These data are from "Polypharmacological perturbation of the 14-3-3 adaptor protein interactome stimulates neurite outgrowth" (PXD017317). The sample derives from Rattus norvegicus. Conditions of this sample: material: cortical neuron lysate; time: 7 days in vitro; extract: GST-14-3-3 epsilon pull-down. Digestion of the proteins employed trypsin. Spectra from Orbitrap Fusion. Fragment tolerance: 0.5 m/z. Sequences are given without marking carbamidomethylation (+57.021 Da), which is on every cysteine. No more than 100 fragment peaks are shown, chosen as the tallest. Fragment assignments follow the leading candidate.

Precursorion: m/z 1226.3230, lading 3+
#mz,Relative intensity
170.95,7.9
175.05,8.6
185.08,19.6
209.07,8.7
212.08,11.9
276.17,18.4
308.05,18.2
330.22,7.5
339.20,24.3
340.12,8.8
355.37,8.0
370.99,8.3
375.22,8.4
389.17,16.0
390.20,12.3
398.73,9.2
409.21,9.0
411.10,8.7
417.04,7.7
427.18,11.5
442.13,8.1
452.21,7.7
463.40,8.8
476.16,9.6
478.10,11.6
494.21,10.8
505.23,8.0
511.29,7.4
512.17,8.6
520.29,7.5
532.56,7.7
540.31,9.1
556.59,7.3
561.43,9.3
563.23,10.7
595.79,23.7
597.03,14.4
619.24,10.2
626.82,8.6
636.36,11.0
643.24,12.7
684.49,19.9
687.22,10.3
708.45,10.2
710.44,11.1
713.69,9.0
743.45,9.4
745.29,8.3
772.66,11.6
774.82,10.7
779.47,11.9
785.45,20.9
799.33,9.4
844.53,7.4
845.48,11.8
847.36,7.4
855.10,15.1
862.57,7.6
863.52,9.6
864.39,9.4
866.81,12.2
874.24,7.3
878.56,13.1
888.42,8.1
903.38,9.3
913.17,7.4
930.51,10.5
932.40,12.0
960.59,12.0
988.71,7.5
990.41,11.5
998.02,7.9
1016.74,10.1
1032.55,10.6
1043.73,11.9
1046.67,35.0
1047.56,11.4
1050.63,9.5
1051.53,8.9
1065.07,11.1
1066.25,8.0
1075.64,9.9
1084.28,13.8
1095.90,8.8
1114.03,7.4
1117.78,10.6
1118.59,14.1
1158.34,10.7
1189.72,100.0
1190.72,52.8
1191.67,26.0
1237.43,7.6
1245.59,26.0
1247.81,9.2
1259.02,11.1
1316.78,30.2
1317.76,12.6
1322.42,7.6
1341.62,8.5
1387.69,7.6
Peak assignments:
* 175.05 = y1
* 276.17 = y2
* 389.17 = y3
* 684.49 = y6
* 785.45 = y7
* 1046.67 = y10
* 1117.78 = y11
* 1245.59 = y12
* 1316.78 = y13
* 1387.69 = y14
* 209.07 = b2
* 308.05 = b3
* 847.36 = b8
* 595.79 = b12^2
* 863.52 = b17^2
* 1032.55 = b20^2
* 930.51 = b9-18
* 1047.56 = y10 M+1
* 1317.76 = y13 M+1
Ranking:
- HAVPTNNLTGNAYALTSPLQLLAAQASSSTPVVITR, probability 90%
Modified residues: none
Formula: C161H266N46O52
Backbone bonds with an ion: 16 of 35
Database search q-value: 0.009
From protein: Forkhead box protein K1 (Foxk1, D3ZU55)
Taxon: Rattus norvegicus
Measured neutral mass: 3675.947 Da
Order taken from the database: H1-A2, P4-L8, T9-A12, Y13-S17, P18-Q20, P31-V33